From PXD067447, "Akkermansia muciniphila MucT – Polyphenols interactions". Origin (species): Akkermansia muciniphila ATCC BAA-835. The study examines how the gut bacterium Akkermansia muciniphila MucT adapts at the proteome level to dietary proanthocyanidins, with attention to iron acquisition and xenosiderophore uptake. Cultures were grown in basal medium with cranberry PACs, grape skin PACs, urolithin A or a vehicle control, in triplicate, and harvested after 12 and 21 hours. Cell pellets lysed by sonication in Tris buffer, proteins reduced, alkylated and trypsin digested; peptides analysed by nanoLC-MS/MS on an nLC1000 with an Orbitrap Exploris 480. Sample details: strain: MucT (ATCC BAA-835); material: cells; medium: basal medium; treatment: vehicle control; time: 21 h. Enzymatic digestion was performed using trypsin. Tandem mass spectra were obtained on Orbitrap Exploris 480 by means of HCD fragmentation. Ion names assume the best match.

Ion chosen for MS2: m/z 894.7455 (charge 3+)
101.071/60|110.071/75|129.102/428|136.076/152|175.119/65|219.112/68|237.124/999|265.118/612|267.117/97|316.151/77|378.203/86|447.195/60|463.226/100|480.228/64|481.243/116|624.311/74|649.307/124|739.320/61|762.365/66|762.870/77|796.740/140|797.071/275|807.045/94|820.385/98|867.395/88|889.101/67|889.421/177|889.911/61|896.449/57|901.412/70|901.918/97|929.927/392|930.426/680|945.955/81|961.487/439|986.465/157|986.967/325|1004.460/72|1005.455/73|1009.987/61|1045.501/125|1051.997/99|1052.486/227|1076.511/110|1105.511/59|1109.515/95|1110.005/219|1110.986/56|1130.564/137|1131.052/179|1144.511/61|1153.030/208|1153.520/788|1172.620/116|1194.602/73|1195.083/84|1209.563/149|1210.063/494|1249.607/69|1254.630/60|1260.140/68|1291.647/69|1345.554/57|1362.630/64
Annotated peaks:
136.076,immonium Y
175.119,y1+
237.124,a2+
265.118,b2+
316.151,y6-H2O++
378.203,b3+
447.195,int. LSDM
463.226,y5+
481.243,y9++
649.307,y6+
762.365,y14++
762.870,y14++ isotope
901.412,y16++
901.918,y16++ isotope
929.927,y17++
930.426,y17++ isotope
961.487,y9+
986.465,y18++
986.967,y18++ isotope
1051.997,y19++
1076.511,y10+
1109.515,y20++
1144.511,y21-NH3++
1153.030,y21++
1209.563,y22++
1291.647,y12+
Possible peptides:
- TYLSDMIGYDMTSKDPSKWGSSGR 0.99
Mods: none | Elemental formula: C115H176N30O40S2 | Calculated monoisotopic mass: 2681.2102 Da | Bonds covered: 14 of 23 | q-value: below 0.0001 | From protein: Major facilitator superfamily MFS_1 (Amuc_1424, B2UKX3) | Position in protein: 249-272 | Protein's organism: Akkermansia muciniphila
Likely also present: YMKGLAQLCAQIQQTHQDASGSFR, 3+, precursor 894.44. Ions: b4+ 480.228, y6+ 624.311, y8+ 867.395, y9+ 1004.460, y10+ 1105.511